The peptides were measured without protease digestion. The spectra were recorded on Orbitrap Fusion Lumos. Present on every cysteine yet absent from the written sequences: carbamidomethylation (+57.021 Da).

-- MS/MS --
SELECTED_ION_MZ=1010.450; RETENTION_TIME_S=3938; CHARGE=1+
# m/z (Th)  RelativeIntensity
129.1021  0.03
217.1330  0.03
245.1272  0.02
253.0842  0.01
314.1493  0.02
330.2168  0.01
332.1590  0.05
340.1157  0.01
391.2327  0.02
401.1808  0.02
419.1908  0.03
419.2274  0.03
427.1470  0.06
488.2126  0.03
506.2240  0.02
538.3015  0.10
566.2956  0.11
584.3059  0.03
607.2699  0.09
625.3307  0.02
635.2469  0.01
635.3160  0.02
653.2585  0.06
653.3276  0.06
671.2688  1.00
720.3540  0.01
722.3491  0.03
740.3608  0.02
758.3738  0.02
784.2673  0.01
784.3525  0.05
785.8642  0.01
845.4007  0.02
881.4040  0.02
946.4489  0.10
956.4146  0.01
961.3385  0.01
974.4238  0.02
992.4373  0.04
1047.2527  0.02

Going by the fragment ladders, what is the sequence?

The precursor ion at m/z 1010.450 carries charge 1+, so its neutral mass is 1009.443 Da.

y-ion series, C-terminus onward, starting at 19.018 (water plus a proton):
y2 253.0842: +234.0664 = perhaps M(+15.99) + S (order unknown)
y3 340.1157: +87.0315 = S
y4 427.1470: +87.0313 = S
y6 671.2688: +244.1218 = perhaps F + P, or L/I + M (order unknown)
y7 784.3525: +113.0837 = L/I
y8 881.4040: +97.0515 = P
MH+ minus the last y ion: 129.05 = E

Reading the b ions from the N-terminus, with a proton (1.007) as the start:
b(n) 584.3059: +583.2986 = a gap (residues unknown)
b(n) 758.3738: +174.0679 = possibly S + S
b(n) 845.4007: +87.0269 = S
Subtracting water and the last b ion from MH+: 147.04 = M(+15.99)

What the steps support is EPL[gap 244.1218]SSSM[+15.9949]; they leave the rest open. Each L may be isoleucine.

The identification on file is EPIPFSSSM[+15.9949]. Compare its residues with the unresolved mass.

The gap of 244.1218 is PF, calculated 244.121.
The whole peptide comes to 1009.443 Da, against 1009.443 measured.

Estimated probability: 0.99
What each peak is: 217.1330 PF-28 internal; 245.1272 PF internal; 253.0842 y2; 314.1493 PFS-18 internal; 332.1590 PFS internal; 340.1157 y3; 419.1908 PFSS internal; 419.2274 b4-18; 427.1470 y4; 506.2240 PFSSS internal; 566.2956 b5-18; 584.3059 b5; 607.2699 y6-64; 653.2585 y6-18; 653.3276 b6-18; 671.2688 y6; 720.3540 y7-64; 740.3608 b7-18; 758.3738 b7; 784.3525 y7; 845.4007 b8; 881.4040 y8; 946.4489 precursor-64; 992.4373 precursor-18